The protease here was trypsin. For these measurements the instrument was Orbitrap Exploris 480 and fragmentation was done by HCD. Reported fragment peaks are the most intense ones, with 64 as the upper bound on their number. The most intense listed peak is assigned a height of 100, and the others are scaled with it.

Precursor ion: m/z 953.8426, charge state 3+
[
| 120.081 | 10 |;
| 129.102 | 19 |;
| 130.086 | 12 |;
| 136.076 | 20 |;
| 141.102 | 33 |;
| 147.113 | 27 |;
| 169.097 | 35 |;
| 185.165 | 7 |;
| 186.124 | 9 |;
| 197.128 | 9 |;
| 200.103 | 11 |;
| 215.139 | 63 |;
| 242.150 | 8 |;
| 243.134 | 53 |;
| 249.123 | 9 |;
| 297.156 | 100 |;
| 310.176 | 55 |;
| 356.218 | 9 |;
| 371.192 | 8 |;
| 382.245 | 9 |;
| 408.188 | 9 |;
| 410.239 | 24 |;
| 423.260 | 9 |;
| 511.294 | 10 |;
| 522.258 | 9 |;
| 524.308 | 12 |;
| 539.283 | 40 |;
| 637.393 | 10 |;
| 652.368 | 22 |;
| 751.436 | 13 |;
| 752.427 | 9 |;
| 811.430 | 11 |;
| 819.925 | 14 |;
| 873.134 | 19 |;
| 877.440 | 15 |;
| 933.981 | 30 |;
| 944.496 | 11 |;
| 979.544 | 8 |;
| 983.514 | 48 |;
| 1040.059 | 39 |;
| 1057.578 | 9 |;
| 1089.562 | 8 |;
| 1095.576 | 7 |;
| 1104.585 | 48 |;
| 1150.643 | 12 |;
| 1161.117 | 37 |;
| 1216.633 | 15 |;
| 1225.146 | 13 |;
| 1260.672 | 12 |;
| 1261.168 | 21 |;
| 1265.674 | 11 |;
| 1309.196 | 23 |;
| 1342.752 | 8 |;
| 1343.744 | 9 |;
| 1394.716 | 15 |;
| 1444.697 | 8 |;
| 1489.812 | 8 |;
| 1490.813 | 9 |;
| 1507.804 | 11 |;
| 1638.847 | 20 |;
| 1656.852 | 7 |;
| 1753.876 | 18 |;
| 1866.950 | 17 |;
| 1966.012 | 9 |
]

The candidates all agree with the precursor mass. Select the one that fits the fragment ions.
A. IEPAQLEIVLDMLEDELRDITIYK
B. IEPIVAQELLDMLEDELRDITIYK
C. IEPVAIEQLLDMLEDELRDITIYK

A, IEPAQLEIVLDMLEDELRDITIYK.

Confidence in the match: very strong
Fragment ions:
ion	m/z
y1-H2O	129.102
y1-NH3	130.086
imm(Y)	136.076
internal-PA-CO	141.102
y1	147.113
internal-PA	169.097
internal-AQ	200.103
a2	215.139
internal-QL	242.150
b2	243.134
internal-PAQ	297.156
y2	310.176
internal-LEI	356.218
internal-QLE	371.192
internal-PAQL	410.239
y3	423.260
b5-NH3	522.258
y4	524.308
b5	539.283
y5	637.393
b6	652.368
y6	752.427
y13²⁺	819.925
y22³⁺	873.134
y14²⁺	877.440
y15²⁺	933.981
y16²⁺	983.514
y17²⁺	1040.059
y18-H2O²⁺	1095.576
y18²⁺	1104.585
y9	1150.643
y19²⁺	1161.117
y20-NH3²⁺	1216.633
y20²⁺	1225.146
y21²⁺	1260.672
y21²⁺ M+1	1261.168
y10	1265.674
y22²⁺	1309.196
y11	1394.716
y12	1507.804
y13	1638.847
y14	1753.876
y15	1866.950
y16	1966.012